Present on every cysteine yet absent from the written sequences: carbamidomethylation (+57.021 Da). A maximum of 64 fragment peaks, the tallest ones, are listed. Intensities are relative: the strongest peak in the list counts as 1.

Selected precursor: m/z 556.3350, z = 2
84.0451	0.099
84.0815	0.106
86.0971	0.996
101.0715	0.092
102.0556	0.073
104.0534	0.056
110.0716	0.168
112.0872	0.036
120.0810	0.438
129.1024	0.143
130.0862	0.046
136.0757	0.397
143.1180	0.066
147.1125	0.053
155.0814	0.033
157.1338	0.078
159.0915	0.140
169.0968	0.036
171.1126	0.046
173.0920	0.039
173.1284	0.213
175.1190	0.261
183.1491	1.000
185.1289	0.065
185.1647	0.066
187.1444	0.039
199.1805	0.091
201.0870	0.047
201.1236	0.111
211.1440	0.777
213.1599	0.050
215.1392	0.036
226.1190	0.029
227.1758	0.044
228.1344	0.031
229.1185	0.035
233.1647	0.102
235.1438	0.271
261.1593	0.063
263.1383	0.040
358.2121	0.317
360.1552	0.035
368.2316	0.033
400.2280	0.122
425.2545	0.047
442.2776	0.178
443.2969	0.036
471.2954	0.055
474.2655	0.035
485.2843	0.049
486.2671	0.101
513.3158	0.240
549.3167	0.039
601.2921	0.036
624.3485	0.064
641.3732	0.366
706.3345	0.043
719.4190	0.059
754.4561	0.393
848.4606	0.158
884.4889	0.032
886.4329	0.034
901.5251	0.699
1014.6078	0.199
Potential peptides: {"PLFLQAGPIR": 0.99}
PTMs: none; Monoisotopic mass: 1110.6550 Da; Precursor error: +0.4 ppm; Matched intensity: 66%; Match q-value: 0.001; Protein: Uncharacterized protein (MXAN_3383, Q1D6Z3); Organism: Myxococcus xanthus; Order not shown by the fragments: G7-I9
Explained peaks: imm(Q-NH3) (84.0451); imm(L/I) (86.0971); imm(Q) (101.0715); imm(R-NH3) (112.0872); imm(F) (120.0810); GP internal (155.0814); y1 (175.1190); a2 (183.1491); b2 (211.1440); AGP internal (226.1190); LF-CO internal (233.1647); LF internal (261.1593); b3 (358.2121); y3-NH3 (368.2316); y4-NH3 (425.2545); y4 (442.2776); b4 (471.2954); y5 (513.3158); y6-NH3 (624.3485); y6 (641.3732); y7 (754.4561); y8 (901.5251); y9 (1014.6078)

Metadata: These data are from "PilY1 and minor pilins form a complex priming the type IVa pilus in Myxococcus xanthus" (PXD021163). Source species: Myxococcus xanthus DK 1622. Sample details: strain: DK1622 derivative. The digestion used trypsin. The instrument was Q Exactive.